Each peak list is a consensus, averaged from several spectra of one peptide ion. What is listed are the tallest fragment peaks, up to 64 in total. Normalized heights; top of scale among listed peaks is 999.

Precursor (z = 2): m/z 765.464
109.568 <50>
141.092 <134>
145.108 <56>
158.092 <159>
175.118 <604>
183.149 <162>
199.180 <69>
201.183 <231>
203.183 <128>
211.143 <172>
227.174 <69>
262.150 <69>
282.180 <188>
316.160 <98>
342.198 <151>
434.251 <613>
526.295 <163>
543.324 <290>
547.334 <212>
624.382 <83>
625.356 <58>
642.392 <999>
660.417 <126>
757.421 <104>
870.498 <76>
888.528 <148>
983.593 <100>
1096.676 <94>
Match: [iTRAQ8plex]-EIIIDVPLASR (99%)
PTMs: an iTRAQ 8-plex tag on the N-terminus
Elemental formula: C62[13C]7H120N17[15N]O20
Theoretical neutral mass: 1528.9131 Da
Share of listed intensity explained: 89%
Species: Arabidopsis thaliana
Residues the ladder does not order: P7-A9
Assigned peaks:
642.392  y6+
434.251  b1+
175.118  y1+
543.324  y5+
547.334  b2+
282.180  PLA internal
211.143  PL internal
526.295  y5-NH3+
183.149  PL-CO internal
158.092  y1-NH3+
342.198  IID internal
888.528  b5+
660.417  b3+
757.421  y7+
983.593  y9+
316.160  y3-NH3+
1096.676  y10+
624.382  y6-H2O+
870.498  y8+
199.180  II-CO internal
262.150  y2+
227.174  II internal
625.356  y6-NH3+

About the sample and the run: In terms of species, the sample is from Arabidopsis thaliana. The peptide ions were fragmented by HCD.